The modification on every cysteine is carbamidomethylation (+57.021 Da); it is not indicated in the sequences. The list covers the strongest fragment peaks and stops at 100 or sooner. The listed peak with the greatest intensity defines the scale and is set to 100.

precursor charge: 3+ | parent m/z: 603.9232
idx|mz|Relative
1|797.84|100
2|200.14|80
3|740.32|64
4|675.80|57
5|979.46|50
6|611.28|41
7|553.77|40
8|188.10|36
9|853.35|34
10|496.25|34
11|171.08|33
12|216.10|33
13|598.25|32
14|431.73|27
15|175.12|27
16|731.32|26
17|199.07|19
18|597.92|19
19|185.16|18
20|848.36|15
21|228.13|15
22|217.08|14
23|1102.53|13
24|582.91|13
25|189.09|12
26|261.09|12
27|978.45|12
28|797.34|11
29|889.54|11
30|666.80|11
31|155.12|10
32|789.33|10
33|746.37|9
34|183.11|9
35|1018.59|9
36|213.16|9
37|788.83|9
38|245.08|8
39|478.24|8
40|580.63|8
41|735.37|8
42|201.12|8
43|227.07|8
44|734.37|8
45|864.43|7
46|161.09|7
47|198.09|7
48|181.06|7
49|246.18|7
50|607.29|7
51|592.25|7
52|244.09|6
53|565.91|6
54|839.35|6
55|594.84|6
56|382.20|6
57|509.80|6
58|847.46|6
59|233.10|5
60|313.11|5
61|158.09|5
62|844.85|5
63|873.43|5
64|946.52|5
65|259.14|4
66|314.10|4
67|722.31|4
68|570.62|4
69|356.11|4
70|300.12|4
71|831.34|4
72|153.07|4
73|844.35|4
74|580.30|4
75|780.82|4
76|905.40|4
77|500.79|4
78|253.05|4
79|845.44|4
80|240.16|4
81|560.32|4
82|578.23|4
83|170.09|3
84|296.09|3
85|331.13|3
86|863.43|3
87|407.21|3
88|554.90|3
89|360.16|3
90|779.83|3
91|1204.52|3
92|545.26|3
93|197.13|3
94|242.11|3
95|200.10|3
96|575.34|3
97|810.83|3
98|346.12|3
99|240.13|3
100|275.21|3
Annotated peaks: y1 175.12; y3 407.21; y4 478.24; y5 607.29; y6²⁺ 382.20; y7²⁺ 431.73; y8²⁺ 496.25; y9²⁺ 553.77; y10²⁺ 611.28; y11²⁺ 675.80; y12²⁺ 740.32; y13²⁺ 797.84; y14²⁺ 848.36; y14³⁺ 565.91; b2 216.10; b3 331.13; y1-NH3 158.09; y2-NH3 259.14; y6-NH3 746.37; y7-NH3 845.44; y10-NH3 1204.52; y11-H2O²⁺ 666.80; y12-H2O²⁺ 731.32; y13-H2O²⁺ 788.83; y13-NH3²⁺ 789.33; y14-H2O²⁺ 839.35; b2-H2O 198.09; b2-NH3 199.07; b3-H2O 313.11; b3-NH3 314.10; a2 188.10; parent-H2O³⁺ 597.92; parent-NH3³⁺ 598.25; int. TN[Deamidated]-CO 189.09; int. TN[Deamidated] 217.08; int. N[Deamidated]E-H2O 227.07; int. MT 233.10; int. N[Deamidated]E 245.08; int. TN[Deamidated]E 346.12
Peptide matches:
1) NTN[Deamidated]EEDDEVREAMTR (prob. 0.98)
Formula: C69H112N22O33S
Matched intensity: 57%
Bond coverage: 13 of 14
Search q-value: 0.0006
Source protein: Double-strand break repair protein MRE11 (MRE11, P49959)
Residues: 511-525
Observed mass: 1808.748 Da

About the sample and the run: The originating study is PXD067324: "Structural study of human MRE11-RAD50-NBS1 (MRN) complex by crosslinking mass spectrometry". The sample was taken from Homo sapiens. Experimental condition: material: purified recombinant MRN complex with ATM and DNA; strain: Expi293F (expression host); treatment: BS3 crosslinking with 80 bp dsDNA, ATP and ATM; extract: in-gel trypsin digest. Digestion: trypsin. Note that the instrument was Orbitrap Exploris 480. The peak lists were processed by MaxQuant, which moves fragments of known charge to their 1+ m/z.